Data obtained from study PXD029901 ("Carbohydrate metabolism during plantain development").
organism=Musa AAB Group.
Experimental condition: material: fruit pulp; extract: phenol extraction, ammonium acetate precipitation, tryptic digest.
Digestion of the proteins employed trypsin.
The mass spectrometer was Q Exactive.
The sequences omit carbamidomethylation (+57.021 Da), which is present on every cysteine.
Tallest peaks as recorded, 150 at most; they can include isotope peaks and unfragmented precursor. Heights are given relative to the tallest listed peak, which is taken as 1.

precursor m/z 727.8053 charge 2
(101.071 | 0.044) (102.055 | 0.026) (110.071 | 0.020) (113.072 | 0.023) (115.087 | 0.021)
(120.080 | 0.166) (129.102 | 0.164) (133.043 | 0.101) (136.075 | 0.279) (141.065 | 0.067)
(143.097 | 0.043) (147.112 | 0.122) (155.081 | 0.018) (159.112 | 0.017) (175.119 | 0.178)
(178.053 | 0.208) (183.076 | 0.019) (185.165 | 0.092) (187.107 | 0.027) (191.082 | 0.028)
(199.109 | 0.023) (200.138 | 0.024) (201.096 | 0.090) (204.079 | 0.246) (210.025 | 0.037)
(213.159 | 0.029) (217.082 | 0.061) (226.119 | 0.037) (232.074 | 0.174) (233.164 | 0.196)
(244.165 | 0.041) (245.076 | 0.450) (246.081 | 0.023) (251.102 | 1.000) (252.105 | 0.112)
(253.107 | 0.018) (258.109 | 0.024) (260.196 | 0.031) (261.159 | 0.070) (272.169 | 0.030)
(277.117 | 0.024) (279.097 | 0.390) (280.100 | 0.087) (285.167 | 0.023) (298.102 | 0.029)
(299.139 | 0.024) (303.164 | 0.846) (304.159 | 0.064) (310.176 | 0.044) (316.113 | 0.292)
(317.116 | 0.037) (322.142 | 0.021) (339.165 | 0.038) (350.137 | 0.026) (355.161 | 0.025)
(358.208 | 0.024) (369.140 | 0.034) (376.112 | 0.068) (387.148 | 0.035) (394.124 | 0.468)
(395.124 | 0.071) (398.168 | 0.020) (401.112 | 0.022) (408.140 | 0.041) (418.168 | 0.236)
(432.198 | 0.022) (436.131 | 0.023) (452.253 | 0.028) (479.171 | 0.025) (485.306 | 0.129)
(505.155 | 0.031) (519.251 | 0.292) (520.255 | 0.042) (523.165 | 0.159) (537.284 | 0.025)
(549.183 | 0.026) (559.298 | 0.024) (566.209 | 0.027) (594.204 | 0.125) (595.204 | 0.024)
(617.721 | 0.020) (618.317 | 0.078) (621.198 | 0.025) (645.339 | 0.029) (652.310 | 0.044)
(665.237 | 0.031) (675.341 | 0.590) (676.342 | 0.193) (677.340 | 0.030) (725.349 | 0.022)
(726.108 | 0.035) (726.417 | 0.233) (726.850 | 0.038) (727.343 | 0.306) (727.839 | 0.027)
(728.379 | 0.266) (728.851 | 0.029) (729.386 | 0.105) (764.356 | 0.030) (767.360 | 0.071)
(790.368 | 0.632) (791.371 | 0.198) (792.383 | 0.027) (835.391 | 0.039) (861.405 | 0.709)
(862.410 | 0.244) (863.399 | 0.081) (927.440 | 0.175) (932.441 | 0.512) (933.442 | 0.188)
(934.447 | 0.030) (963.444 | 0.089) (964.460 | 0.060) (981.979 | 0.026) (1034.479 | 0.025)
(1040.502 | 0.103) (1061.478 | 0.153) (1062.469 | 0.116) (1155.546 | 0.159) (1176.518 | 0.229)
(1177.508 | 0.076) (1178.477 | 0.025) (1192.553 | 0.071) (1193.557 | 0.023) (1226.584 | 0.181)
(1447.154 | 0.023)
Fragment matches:
175.12,y1+
519.25,y4+
618.32,y5+
675.34,y6+
790.37,y7+
861.41,y8+
932.44,y9+
1061.48,y10+
1176.52,y11+
279.10,b2+
394.12,b3+
523.17,b4+
594.20,b5+
665.24,b6+
285.17,y2-H2O+
376.11,b3-H2O+
505.16,b4-H2O+
251.10,a2+
566.21,a5+
217.08,internal TD
245.08,internal DE
258.11,internal AAD
298.10,internal DEA-H2O
316.11,internal DEA
387.15,internal DEAA
408.14,internal YDE
101.07,immonium Q
102.06,immonium E
136.08,immonium Y
246.08,internal DE 13C
252.11,a2+ 13C
253.11,a2+ 13C2
280.10,b2+ 13C
317.12,internal DEA 13C
395.12,b3+ 13C
520.26,y4+ 13C
595.20,b5+ 13C
676.34,y6+ 13C
677.34,y6+ 13C2
791.37,y7+ 13C
862.41,y8+ 13C
933.44,y9+ 13C
934.45,y9+ 13C2
Top hit: DYDEAADGVTDQR
Probability: 99%
Formula: C58H87N17O27 | Explained intensity: 56% | Bond coverage: 9 of 12 | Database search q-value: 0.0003 | Residues whose order the peaks leave open: D1-Y2, T10-Q12